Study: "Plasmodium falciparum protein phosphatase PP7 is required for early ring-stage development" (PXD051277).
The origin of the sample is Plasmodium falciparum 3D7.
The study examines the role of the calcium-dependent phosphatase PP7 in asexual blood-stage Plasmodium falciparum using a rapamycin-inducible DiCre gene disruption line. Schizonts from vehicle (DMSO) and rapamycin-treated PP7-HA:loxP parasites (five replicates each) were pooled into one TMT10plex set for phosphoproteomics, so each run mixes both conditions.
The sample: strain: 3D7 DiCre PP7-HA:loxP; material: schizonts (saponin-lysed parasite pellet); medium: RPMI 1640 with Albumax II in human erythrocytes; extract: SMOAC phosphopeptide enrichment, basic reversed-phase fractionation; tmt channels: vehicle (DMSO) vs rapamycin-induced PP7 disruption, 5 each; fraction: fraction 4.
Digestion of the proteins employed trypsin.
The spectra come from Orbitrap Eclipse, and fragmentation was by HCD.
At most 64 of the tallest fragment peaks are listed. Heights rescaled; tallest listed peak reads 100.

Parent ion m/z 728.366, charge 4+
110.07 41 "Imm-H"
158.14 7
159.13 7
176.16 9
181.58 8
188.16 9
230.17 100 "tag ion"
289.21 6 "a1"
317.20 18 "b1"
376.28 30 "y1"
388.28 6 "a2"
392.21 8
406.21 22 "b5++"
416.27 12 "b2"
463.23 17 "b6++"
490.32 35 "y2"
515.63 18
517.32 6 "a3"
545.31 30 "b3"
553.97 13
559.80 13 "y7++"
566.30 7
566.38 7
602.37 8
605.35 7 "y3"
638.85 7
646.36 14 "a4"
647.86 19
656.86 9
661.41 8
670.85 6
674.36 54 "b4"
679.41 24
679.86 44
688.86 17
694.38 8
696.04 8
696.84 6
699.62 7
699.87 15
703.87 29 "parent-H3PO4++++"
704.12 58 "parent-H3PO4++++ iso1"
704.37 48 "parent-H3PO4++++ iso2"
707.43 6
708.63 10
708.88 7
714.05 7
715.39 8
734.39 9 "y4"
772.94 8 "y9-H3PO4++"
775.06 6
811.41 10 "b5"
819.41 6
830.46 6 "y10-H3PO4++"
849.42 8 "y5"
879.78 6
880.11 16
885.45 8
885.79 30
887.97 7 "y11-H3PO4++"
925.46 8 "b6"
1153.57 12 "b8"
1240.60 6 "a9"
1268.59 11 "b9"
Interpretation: [+229.1629]-SVEEHNIDDK[+229.1629]S[+79.9663]LRDEDNK[+229.1629]
Match confidence: secure
Alternative assignments: nothing close
Molecular formula: C110[13C]12H200N30[15N]3O46P
Bonds covered: 14 of 17
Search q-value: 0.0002
Organism: Plasmodium falciparum
Neutral mass: 2909.435 Da